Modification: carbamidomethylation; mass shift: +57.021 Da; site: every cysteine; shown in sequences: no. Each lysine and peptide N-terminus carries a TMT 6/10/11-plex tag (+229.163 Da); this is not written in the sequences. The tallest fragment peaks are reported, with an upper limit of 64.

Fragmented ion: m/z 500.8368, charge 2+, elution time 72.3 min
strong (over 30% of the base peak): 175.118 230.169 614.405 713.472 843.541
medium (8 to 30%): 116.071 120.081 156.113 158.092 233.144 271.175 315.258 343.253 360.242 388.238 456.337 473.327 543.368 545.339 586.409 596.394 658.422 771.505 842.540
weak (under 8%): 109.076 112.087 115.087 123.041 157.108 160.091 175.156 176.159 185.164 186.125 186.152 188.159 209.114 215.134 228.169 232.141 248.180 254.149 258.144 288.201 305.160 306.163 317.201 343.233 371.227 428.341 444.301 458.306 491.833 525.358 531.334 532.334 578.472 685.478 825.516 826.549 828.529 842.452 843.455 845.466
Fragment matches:
175.118: y1
230.169: tag ion
614.405: b4
713.472: b5
343.253: b1
543.368: b3
158.092: y1-NH3
271.175: y2-NH3
658.422: y6
315.258: a1
456.337: b2
596.394: b4-H2O
545.339: y5
586.409: a4
525.358: b3-H2O
685.478: a5
112.087: immonium R-NH3
258.144: int(SAV)
288.201: y2
491.833: precursor-H2O²⁺
371.227: int(LSAV)
826.549: b6
157.108: y1-H2O
428.341: a2
458.306: y4
Putative IDs:
1. LLSAVLR (prob. 0.95)
2. IISAVLR (prob. 0.05)
Leucine and isoleucine cannot be told apart here.
Monoisotopic mass: 999.6644 Da; Intensity explained: 66%; Observed mass: 999.659 Da; Order not fixed by the main ion series: none

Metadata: Species of origin: Mus musculus. The protease here was trypsin. Acquisition: HCD on Q Exactive Plus.